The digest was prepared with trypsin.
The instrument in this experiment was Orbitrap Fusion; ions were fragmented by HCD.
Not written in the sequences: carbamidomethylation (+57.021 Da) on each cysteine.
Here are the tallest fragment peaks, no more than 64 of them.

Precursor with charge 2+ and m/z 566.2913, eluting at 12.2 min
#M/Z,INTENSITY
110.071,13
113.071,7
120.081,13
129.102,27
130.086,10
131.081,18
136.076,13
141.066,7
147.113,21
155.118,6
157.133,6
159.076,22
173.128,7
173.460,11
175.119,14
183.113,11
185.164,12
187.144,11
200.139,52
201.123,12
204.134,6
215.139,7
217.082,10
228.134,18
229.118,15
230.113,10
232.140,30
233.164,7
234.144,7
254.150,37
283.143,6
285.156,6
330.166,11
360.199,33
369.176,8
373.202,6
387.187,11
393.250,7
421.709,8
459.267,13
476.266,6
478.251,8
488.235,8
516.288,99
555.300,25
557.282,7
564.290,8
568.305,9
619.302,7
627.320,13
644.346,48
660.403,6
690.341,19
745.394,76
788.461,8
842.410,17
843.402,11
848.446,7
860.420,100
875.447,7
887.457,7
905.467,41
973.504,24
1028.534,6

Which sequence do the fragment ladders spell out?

Precursor m/z 566.2913, charge 2+, neutral mass 1130.568 Da.

Stepping through the y ions from the C-terminus, beginning from water plus a proton (19.018):
y1 175.119: +156.101 = R
y3 360.199: +185.080 = a gap that may be A + N, or G + Q (this step gives no order)
y4 459.267: +99.068 = V
y5 516.288: +57.021 = G
y6 644.346: +128.058 = Q
y7 745.394: +101.048 = T
y8 860.420: +115.026 = D
y9 973.504: +113.084 = L/I
Subtract the last y ion from the whole peptide (MH+): 158.07 = a gap that may be A + S, or G + T (this step gives no order)

Reading from the N-terminal end, the b series starts at a proton (1.007):
b2 159.076: +158.069 = a gap that may be A + S, or G + T (this step gives no order)
b4 387.187: +228.111 = a gap that may be D + L/I, or E + V, or M + P (this step gives no order)
b5 488.235: +101.048 = T

So far the sequence reads [158.069 Da]LDTQGV[185.080 Da]R, with masses in place of the unread parts. Read L as L or I.

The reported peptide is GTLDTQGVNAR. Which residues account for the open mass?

158.069 Da is GT, whose residues add up to 158.069.
185.080 Da is NA, whose residues add up to 185.080.
Calculated mass 1130.568 Da; observed 1130.568 Da.

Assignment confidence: firm, 99%
Fragment annotation: a2 = 131.081, b2-H2O = 141.066, b2 = 159.076, y1 = 175.119, internal TL-CO = 187.144, internal LD-CO = 201.123, internal TL = 215.139, internal DT = 217.082, internal LD = 229.118, internal TQ = 230.113, b3-H2O = 254.150, internal QGV = 285.156, internal TLD = 330.166, y3 = 360.199, b4-H2O = 369.176, y7^2 = 373.202, b4 = 387.187, y8-H2O^2 = 421.709, y4 = 459.267, y9-H2O^2 = 478.251, b5 = 488.235, y5 = 516.288, precursor-H2O^2 = 557.282, y6-NH3 = 627.320, y6 = 644.346, y7 = 745.394, y8-H2O = 842.410, y8-NH3 = 843.402, y8 = 860.420, y9 = 973.504